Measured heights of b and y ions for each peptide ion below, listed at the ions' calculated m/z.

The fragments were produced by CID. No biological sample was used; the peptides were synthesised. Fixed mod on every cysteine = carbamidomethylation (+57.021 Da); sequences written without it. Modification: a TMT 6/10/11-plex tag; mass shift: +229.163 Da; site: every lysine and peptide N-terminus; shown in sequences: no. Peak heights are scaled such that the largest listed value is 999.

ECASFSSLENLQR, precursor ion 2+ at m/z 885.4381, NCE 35
530.305 : 999 "y4"
1240.572 : 938 "b9"
1093.564 : 734 "y9"
1180.596 : 734 "y10"
677.313 : 693 "b4"
946.495 : 652 "y8"
1411.663 : 632 "y12"
519.243 : 591 "b2"
824.381 : 571 "b5"
359.213 : 489 "b1"
590.281 : 469 "b3"
911.413 : 469 "b6"
859.463 : 449 "y7"
998.445 : 449 "b7"
659.347 : 428 "y5"
1251.633 : 428 "y11"
1111.529 : 326 "b8"
1354.615 : 326 "b10"
1595.757 : 265 "b12"
772.431 : 224 "y6"
1467.699 : 204 "b11"
590.801 : 163 "y10++"
547.285 : 82 "y9++"
303.178 : 61 "y2"
416.262 : 61 "y3"
473.751 : 20 "y8++"
626.320 : 20 "y11++"

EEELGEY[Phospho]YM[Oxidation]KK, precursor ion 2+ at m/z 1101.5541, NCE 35
1043.632 : 999 "y4"
617.298 : 330 "b3"
730.382 : 250 "b4"
916.446 : 240 "b6"
1472.726 : 200 "y7"
488.255 : 160 "b2"
913.920 : 120 "b10++"
1585.810 : 120 "y8"
733.534 : 100 "y2"
787.404 : 90 "b5"
1286.662 : 90 "y5"
376.276 : 80 "y1"
1159.476 : 60 "b7"
1826.832 : 60 "b10"
359.213 : 50 "b1"
922.451 : 50 "y10++"
1322.539 : 50 "b8"
793.409 : 40 "y8++"
880.569 : 40 "y3"
1469.574 : 40 "b9"
736.867 : 20 "y7++"
1714.853 : 20 "y9"
857.930 : 10 "y9++"
1415.705 : 10 "y6"

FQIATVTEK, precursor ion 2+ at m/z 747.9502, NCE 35
877.519 : 999 "y6"
505.318 : 989 "y2"
606.366 : 699 "y3"
990.603 : 689 "y7"
618.381 : 609 "b3"
689.418 : 549 "b4"
806.482 : 539 "y5"
1118.662 : 500 "y8"
376.276 : 460 "y1"
377.239 : 390 "b1"
790.466 : 340 "b5"
1119.625 : 340 "b8"
705.434 : 330 "y4"
889.534 : 280 "b6"

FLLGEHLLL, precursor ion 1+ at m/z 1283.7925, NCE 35
1152.698 : 999 "b8"
1039.614 : 919 "b7"
926.530 : 669 "b6"
789.471 : 420 "b5"
603.407 : 120 "b3"
490.323 : 80 "b2"
660.428 : 80 "b4"
907.561 : 50 "y8"
794.477 : 30 "y7"
377.239 : 20 "b1"

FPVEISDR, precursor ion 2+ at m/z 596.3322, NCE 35
815.426 : 999 "y7"
377.178 : 450 "y3"
702.402 : 440 "b4"
1017.545 : 380 "b7"
490.262 : 350 "y4"
573.360 : 140 "b3"
175.119 : 90 "y1"
902.518 : 50 "b6"
359.690 : 40 "y6++"
474.291 : 40 "b2"
619.305 : 30 "y5"
718.373 : 20 "y6"

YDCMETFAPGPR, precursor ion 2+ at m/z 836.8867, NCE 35
1165.513 : 999 "y10"
508.260 : 879 "b2"
1247.527 : 809 "b8"
745.399 : 559 "y7"
928.374 : 450 "b5"
1280.540 : 390 "y11"
1176.490 : 350 "b7"
426.246 : 290 "y4"
1029.422 : 210 "b6"
1005.482 : 200 "y9"
668.291 : 180 "b3"
799.332 : 170 "b4"
393.234 : 150 "b1"
874.442 : 140 "y8"
497.283 : 120 "y5"
644.352 : 120 "y6"
640.774 : 70 "y11++"
1401.602 : 50 "b10"
1498.654 : 50 "b11"
272.172 : 20 "y2"
329.193 : 10 "y3"
437.725 : 10 "y8++"